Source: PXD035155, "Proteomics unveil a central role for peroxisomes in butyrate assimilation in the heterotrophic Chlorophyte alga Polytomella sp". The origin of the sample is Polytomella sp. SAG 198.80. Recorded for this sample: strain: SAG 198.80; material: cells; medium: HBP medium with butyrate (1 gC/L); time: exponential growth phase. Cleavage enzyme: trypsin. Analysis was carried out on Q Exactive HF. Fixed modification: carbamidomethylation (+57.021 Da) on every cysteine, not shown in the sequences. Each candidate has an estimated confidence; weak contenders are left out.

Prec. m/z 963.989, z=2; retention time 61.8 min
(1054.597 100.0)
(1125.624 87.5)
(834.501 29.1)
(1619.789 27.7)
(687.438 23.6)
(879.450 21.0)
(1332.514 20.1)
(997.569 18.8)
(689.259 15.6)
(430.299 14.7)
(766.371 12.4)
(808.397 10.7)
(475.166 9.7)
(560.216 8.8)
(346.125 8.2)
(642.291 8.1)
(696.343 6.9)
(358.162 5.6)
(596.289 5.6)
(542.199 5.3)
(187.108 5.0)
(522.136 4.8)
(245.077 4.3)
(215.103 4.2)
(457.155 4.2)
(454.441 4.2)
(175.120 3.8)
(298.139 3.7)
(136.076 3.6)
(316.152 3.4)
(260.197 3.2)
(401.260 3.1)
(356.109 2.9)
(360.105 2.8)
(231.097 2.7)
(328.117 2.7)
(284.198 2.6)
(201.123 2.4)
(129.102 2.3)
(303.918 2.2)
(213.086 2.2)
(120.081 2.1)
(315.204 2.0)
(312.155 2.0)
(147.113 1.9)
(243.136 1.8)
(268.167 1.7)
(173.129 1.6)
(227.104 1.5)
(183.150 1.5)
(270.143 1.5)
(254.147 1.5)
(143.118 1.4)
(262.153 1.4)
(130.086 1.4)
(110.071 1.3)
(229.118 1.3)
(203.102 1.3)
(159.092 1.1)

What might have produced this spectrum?
DVTEDEIAGYFGSIGILK
Match confidence: confident, 99%

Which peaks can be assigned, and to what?
y1 147.11
y2 260.20
y4 430.30
y7 687.44
y8 834.50
y9 997.57
y10 1054.60
y11 1125.62
b2 215.10
b3 316.15
b5 560.22
b6 689.26
y1-H2O 129.10
y1-NH3 130.09
b3-H2O 298.14
b5-H2O 542.20
a2 187.11
int(VT-CO) 173.13
int(VT) 201.12
int(TE-CO) 203.10
int(TE-H2O) 213.09
int(TE) 231.10
int(ED) 245.08
int(IGI) 284.20
int(TED) 346.13
int(DEI) 358.16
int(TEDE) 475.17
immonium F 120.08
immonium Y 136.08

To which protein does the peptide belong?
RRM domain-containing protein (PPAR00522_LOCUS16056, A0A7S0YJD3, Polytomella parva), residues 26 to 43.